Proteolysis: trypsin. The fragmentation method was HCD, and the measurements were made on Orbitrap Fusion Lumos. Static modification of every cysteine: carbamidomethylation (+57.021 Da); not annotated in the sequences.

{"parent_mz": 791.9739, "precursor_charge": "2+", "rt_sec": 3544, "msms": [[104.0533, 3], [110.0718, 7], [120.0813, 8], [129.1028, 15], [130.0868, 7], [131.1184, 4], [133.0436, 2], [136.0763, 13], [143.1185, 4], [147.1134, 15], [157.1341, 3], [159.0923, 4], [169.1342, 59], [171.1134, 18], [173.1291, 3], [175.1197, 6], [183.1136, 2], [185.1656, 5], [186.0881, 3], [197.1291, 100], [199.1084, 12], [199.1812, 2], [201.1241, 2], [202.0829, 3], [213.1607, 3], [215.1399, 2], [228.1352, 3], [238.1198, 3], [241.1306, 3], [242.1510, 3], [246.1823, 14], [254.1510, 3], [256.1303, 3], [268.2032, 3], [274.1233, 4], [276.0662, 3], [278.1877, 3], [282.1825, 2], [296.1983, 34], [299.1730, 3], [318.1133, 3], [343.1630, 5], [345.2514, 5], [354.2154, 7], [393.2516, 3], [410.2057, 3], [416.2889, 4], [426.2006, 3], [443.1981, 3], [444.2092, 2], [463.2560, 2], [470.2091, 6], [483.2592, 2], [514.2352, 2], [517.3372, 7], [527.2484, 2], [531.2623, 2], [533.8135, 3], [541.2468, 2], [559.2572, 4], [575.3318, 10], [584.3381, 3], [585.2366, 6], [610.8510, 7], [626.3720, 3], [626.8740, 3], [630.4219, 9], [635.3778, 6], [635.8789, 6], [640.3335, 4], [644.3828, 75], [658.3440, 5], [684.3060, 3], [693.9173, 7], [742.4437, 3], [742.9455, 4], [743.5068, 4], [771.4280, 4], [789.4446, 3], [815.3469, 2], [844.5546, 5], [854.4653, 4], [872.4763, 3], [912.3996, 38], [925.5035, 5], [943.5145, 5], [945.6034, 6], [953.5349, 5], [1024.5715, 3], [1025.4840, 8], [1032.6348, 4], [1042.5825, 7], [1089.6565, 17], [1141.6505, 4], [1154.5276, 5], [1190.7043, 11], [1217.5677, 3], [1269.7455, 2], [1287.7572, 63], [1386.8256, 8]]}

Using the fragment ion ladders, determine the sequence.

The precursor, m/z 791.9739 with charge state 2+, has neutral mass 1581.933 Da.

y series from the C-terminal end, starting value H2O + H+ (19.018):
y1 147.1134: +128.0956 = K
y2 246.1823: +99.0689 = V
y3 345.2514: +99.0691 = V
y4 416.2889: +71.0375 = A
y5 517.3372: +101.0483 = T
y6 630.4219: +113.0847 = L/I
y7 743.5068: +113.0849 = L/I
y8 844.5546: +101.0478 = T
y9 945.6034: +101.0488 = T
y10 1032.6348: +87.0314 = S
y11 1089.6565: +57.0217 = G
y12 1190.7043: +101.0478 = T
y13 1287.7572: +97.0529 = P
y14 1386.8256: +99.0684 = V
Delta mass, final y ion to intact peptide (MH+): 196.11 = a mass that would fit P + V

b-ion ladder, read starting at the N-terminus, from a single proton (1.007):
b2 197.1291: +196.1218 = a mass that would fit P + V
b3 296.1983: +99.0692 = V
b4 393.2516: +97.0533 = P
b? 953.5349: +560.2833 = a gap, not read here

These singly charged ions give only part of the sequence: {196.1218}VPTGSTTLLTAVVK. I and L are not distinguished.

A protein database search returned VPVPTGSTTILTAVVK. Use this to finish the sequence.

The gap of 196.1218 is VP, calculated 196.121.
Total: 1581.934 Da calculated, 1581.933 Da from the precursor.

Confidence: 99%
Identified fragments: [(147.1134, "y1+"), (246.1823, "y2+"), (345.2514, "y3+"), (416.2889, "y4+"), (517.3372, "y5+"), (630.4219, "y6+"), (743.5068, "y7+"), (844.5546, "y8+"), (945.6034, "y9+"), (1032.6348, "y10+"), (1089.6565, "y11+"), (1190.7043, "y12+"), (1287.7572, "y13+"), (644.3828, "y13++"), (1386.8256, "y14+"), (693.9173, "y14++"), (742.4437, "y15++"), (197.1291, "b2+"), (296.1983, "b3+"), (393.2516, "b4+"), (953.5349, "b10+"), (129.1028, "y1-H2O+"), (130.0868, "y1-NH3+"), (1269.7455, "y13-H2O+"), (635.3778, "y13-H2O++"), (278.1877, "b3-H2O+"), (169.1342, "a2+"), (268.2032, "a3+"), (143.1185, "int AV-CO"), (171.1134, "int AV"), (199.1084, "int PT"), (215.1399, "int TI"), (238.1198, "int PTG-H2O"), (256.1303, "int PTG"), (343.1630, "int PTGS"), (444.2092, "int PTGST"), (635.8789, "y13-H2O++ M+1"), (742.9455, "y15++ M+1")]